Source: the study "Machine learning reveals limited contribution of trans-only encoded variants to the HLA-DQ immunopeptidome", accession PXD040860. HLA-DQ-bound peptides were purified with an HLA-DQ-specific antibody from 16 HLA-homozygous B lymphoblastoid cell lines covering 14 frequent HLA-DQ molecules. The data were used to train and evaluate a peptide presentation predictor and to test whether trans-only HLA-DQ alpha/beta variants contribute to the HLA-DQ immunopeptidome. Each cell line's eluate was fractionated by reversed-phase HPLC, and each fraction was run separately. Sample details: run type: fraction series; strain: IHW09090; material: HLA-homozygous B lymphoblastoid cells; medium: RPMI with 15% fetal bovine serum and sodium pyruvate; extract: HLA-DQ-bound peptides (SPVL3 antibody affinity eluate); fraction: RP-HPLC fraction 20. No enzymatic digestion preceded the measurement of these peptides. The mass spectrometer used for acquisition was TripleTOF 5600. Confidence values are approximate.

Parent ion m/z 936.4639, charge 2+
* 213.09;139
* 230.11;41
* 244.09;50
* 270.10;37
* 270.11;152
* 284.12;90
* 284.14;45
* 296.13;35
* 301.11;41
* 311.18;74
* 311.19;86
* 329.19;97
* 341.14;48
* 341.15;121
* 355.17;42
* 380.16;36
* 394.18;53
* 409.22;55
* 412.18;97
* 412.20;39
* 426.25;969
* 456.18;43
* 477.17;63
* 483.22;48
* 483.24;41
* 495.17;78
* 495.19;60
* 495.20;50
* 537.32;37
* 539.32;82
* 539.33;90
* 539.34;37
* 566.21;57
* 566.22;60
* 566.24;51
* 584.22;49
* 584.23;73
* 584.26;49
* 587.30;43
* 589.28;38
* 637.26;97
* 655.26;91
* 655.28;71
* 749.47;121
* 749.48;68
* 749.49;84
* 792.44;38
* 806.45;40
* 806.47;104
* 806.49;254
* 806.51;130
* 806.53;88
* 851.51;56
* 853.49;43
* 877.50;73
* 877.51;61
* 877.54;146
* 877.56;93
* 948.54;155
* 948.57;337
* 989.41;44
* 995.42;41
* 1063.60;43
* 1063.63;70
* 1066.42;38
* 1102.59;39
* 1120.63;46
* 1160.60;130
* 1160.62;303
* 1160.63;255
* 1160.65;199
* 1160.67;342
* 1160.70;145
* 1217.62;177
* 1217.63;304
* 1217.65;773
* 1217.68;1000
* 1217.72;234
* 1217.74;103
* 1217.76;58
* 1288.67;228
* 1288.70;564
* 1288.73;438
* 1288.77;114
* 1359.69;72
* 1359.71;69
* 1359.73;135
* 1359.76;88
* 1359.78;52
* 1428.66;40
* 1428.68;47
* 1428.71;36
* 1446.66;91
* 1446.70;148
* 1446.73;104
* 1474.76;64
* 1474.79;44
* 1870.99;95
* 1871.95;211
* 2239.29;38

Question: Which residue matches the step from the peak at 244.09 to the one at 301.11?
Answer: The gap comes to 57.02. The residue that fits is glycine (G), residue mass 57.02.

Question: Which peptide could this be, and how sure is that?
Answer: GDAGPDAAGPDAAGPLLPGRP (confidence 0.99)

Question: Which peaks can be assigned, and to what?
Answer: b3 (244.09) | internal-GPD (270.11) | internal-PDA (284.12) | b4 (301.11) | y3-18 (311.18) | y3 (329.19) | internal-DAGP (341.15) | b5-18 (380.16) | y4-17 (409.22) | internal-PDAAG (412.18) | y4 (426.25) | b6-18 (495.19) | y5 (539.33) | b7-18 (566.22) | b7 (584.23) | b8-18 (637.26) | b8 (655.26) | y7 (749.47) | y8 (806.49) | y9 (877.51) | y10 (948.57) | b12 (995.42) | y11 (1063.60) | b13 (1066.42) | y12 (1160.65) | y13 (1217.65) | y14 (1288.70) | y15 (1359.73) | b17-18 (1428.68) | b17 (1446.70) | y16 (1474.76)

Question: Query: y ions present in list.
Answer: y3, y4, y5, y7, y8, y9, y10, y11, y12, y13, y14, y15 and y16.

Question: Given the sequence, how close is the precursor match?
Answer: Calculated m/z: 936.4659; error: -2.2 ppm.

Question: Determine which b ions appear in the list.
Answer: b3, b4, b7, b8, b12, b13 and b17.

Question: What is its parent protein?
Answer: Carboxypeptidase D (CPD, O75976), residues 110 to 130.